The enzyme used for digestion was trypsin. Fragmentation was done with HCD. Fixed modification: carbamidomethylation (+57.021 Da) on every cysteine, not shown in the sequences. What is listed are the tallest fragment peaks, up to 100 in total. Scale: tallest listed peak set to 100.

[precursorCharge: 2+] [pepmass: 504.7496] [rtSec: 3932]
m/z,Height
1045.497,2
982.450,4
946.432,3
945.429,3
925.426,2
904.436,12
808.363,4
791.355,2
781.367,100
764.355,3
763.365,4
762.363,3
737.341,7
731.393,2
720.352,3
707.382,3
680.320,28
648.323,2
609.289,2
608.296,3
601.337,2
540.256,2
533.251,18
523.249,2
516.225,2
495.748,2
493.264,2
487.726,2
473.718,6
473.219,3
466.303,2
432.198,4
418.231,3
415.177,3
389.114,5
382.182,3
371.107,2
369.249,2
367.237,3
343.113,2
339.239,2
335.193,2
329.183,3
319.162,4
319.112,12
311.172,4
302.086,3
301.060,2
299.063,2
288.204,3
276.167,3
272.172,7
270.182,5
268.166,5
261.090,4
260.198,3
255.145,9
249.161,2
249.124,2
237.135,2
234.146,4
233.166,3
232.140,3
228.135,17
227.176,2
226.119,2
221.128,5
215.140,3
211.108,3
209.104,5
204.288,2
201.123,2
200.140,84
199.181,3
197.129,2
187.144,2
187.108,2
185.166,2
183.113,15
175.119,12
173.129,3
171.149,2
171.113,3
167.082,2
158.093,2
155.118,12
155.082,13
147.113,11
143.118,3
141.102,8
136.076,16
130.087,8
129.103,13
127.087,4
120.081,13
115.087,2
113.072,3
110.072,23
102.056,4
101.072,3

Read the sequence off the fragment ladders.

The precursor ion (m/z 504.7496, charge 2+) has a neutral mass of 1007.485 Da.

y ladder from the C-terminus, baseline water + proton = 19.018:
y1 175.119: +156.101 = R
y2 272.172: +97.053 = P
y3 432.198: +160.026 = C(+57.02)
y4 533.251: +101.053 = T
y5 680.320: +147.069 = F
y6 781.367: +101.047 = T
Remainder from the last y ion to MH+: 227.12 = possibly A + R, or L/I + N, or Q + V (order not shown)

b series, reading in from the N-terminus, initial value a proton (1.007):
b2 228.135: +227.128 = possibly A + R, or L/I + N, or Q + V (order not shown)
b3 329.183: +101.048 = T

What the steps support is <227.128>TFTCPR; they leave the rest open.

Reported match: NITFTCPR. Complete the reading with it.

Gap 227.128 -> NI (227.127)
Calculated mass 1007.486 Da; observed 1007.485 Da.

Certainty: 0.99
Assignments: 120.08 Imm-F, 158.09 y1-NH3+, 175.12 y1+, 187.14 internal-IT-CO, 197.13 internal-IT-H2O, 200.14 a2+, 211.11 b2-NH3+, 215.14 internal-IT, 221.13 internal-TF-CO, 228.14 b2+, 249.12 internal-TF, 255.15 y2-NH3+, 272.17 y2+, 311.17 b3-H2O+, 329.18 b3+, 382.18 y6-H2O++, 415.18 y3-NH3+, 432.20 y3+, 495.75 prec-H2O++, 516.23 y4-NH3+, 533.25 y4+, 680.32 y5+, 781.37 y6+